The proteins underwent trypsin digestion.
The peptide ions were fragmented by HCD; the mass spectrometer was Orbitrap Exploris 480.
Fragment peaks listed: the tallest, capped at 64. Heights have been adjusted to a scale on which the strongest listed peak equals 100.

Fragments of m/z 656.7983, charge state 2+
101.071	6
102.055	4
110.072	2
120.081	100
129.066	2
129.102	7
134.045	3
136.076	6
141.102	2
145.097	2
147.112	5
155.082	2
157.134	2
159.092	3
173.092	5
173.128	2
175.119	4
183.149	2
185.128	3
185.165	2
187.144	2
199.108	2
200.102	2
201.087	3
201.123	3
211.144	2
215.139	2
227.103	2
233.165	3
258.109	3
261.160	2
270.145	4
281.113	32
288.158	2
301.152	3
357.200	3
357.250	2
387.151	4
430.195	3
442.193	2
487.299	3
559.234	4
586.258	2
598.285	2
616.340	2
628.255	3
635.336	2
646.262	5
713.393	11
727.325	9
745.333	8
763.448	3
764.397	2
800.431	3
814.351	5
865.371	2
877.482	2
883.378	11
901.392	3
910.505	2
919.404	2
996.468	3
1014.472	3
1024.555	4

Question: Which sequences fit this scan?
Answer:
- TAQEESVSSLFD (99%)

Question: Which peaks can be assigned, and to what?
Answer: immonium Q at 101.071, immonium E at 102.055, immonium F at 120.081, y1 at 134.045, a2 at 145.097, b2-H2O at 155.082, b2 at 173.092, internal-SL-CO at 173.128, internal-AQ at 200.102, internal-SL at 201.123, internal-LF-CO at 233.165, internal-QE at 258.109, internal-LF at 261.160, internal-SSL-H2O at 270.145, y2 at 281.113, internal-SSL at 288.158, b3 at 301.152, internal-QEE at 387.151, b4 at 430.195, b5 at 559.234, b6-H2O at 628.255, b6 at 646.262, b7-H2O at 727.325, b7 at 745.333, b8-H2O at 814.351, b9-H2O at 901.392, b9 at 919.404, b10-H2O at 1014.472
Probable co-eluting peptide: IGAVHSVVFGGFSPEALAGR, charge 3, m/z 657.68; its peaks: y1 at 175.119, y5 at 487.299, y6 at 616.340, y7 at 713.393, b8 at 763.448, y8 at 800.431, b11 at 1024.555